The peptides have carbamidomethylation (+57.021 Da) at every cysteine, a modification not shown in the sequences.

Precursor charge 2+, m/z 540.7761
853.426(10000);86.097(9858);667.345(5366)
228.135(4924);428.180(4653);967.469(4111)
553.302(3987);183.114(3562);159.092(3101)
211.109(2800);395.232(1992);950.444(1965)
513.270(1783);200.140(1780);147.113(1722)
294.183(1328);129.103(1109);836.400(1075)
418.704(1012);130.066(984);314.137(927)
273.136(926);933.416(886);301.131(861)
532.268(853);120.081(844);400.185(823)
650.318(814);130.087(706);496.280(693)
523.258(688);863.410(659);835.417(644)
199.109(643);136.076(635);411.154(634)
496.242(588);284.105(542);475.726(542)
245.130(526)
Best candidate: LNWNGTTFK - 0.99
Mods: none; Explained intensity: 77%; Cleavages seen: 8 of 8; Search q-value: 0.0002; Measured neutral mass: 1079.538 Da; Residues whose order the peaks leave open: none
Labelled peaks:
imm L/I: 86.097
imm F: 120.081
y1-H2O: 129.103
y1-NH3: 130.087
y1: 147.113
imm W: 159.092
a2: 200.140
b2-NH3: 211.109
b2: 228.135
int NW-CO: 273.136
y2: 294.183
int NW: 301.131
y3: 395.232
y7-NH3++: 418.704
y8-NH3++: 475.726
y4: 496.280
precursor-NH3++: 532.268
y5: 553.302
y6-NH3: 650.318
y6: 667.345
y7-H2O: 835.417
y7-NH3: 836.400
y7: 853.426
y8-NH3: 950.444
y8: 967.469

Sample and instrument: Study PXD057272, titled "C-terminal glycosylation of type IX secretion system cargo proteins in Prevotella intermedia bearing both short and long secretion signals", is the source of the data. The sample was obtained from Prevotella intermedia ATCC 25611 = DSM 20706. Experimental condition: strain: ATCC 25611; medium: brain-heart infusion and tryptic soy broth with hemin, vitamin K and cysteine; time: 24 h growth. Digest: trypsin. Note that the data were acquired on Orbitrap Fusion Lumos with HCD fragmentation.